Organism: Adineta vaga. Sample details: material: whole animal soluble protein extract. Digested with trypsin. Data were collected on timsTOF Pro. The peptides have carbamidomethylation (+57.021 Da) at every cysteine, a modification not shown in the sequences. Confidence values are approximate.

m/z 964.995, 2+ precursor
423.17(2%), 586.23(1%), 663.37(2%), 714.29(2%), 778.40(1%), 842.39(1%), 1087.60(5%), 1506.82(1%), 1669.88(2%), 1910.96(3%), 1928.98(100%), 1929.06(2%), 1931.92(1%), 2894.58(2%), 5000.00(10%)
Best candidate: CVYYQKPLVDSGTLGTK, 90%
Theoretical neutral mass: 1927.9713 Da
Share of listed intensity explained: 87%
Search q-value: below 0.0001
Precursor neutral mass: 1927.975 Da
Ions assigned: 663.37 = y7, 778.40 = y8, 1087.60 = y11, 1506.82 = y14, 1669.88 = y15, 423.17 = b3, 586.23 = b4, 714.29 = b5, 842.39 = b6, 1928.98 = precursor